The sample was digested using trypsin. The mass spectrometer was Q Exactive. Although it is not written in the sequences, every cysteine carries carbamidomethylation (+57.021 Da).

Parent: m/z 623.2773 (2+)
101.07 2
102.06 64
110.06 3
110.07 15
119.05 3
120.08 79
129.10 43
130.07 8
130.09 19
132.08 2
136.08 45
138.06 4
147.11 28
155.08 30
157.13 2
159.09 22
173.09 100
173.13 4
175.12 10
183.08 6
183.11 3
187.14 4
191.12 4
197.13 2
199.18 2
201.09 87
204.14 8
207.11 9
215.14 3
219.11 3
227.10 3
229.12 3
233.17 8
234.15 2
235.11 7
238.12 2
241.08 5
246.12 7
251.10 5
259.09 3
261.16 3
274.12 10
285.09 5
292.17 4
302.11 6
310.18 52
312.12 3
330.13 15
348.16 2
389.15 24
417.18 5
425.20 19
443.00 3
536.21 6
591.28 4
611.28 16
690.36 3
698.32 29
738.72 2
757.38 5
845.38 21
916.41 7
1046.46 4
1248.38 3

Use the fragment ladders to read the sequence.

Precursor m/z = 623.2773, charge = 2+, neutral mass = 1244.540 Da.

y series, read from the C-terminus, starting from water plus a proton (19.018):
y1 147.11: +128.09 = K
y2 310.18: +163.07 = Y
y3 425.20: +115.02 = D
y4 611.28: +186.08 = W
y5 698.32: +87.04 = S
y6 845.38: +147.06 = F
y7 916.41: +71.03 = A
Spacing between the final y ion and MH+: 329.14 = a gap that this step does not resolve

b ladder from the N-terminus, baseline proton = 1.007:
b2 201.09: +200.08 = tentatively A + E, order unknown
b3 330.13: +129.04 = E

Putting the steps together: <200.08>EAFSWDYK. This is not a full sequence.

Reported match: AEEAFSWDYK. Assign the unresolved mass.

Gap 200.08 -> AE (200.080)
The whole peptide comes to 1244.535 Da, against 1244.540 measured.

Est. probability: 99%
Peak identities:
ion	m/z
immonium E	102.06
immonium F	120.08
y1-H2O	129.10
y1-NH3	130.09
immonium Y	136.08
y1	147.11
immonium W	159.09
a2	173.09
b2-H2O	183.08
AF-CO internal	191.12
b2	201.09
FS-CO internal	207.11
AF internal	219.11
FS internal	235.11
EE-H2O internal	241.08
SW-CO internal	246.12
EE internal	259.09
SW internal	274.12
y2-H2O	292.17
WD internal	302.11
y2	310.18
b3-H2O	312.12
b3	330.13
EAF internal	348.16
SWD internal	389.15
y3	425.20
FSWD internal	536.21
y4	611.28
y5	698.32
y6	845.38
y7	916.41